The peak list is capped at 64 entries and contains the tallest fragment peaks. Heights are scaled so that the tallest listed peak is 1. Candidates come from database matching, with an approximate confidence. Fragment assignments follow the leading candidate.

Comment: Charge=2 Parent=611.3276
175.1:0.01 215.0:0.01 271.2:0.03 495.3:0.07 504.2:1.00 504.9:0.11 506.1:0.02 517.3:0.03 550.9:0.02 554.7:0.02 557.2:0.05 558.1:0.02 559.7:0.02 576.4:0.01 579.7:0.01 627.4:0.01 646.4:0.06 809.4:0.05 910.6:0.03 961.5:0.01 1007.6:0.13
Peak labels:
- 175.1: y1+
- 517.3: y4+
- 646.4: y5+
- 809.4: y6+
- 910.6: y7+
- 1007.6: y8+
- 504.2: y8++
- 576.4: b5+
- 495.3: y8-H2O++
Assignment: LTPTYETIQR
Assignment confidence: firm, 99%
Also possible: none close
PTMs: none
Cleavages seen: 6 of 9
Taxon: Bacillus subtilis

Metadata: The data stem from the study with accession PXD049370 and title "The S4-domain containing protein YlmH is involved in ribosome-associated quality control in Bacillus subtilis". Material from Bacillus subtilis subsp. subtilis str. 168 was analysed. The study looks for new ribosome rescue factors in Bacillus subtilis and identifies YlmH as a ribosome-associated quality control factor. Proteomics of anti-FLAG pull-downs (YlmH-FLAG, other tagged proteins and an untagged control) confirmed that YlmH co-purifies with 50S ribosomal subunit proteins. Conditions of this sample: strain: 168; material: cells; medium: LB; extract: anti-FLAG affinity pull-down, in-gel tryptic digest. Proteins were subjected to digestion with trypsin. Analysis was carried out on Q Exactive Plus. MS2 resolution: low (0.5 m/z tolerance).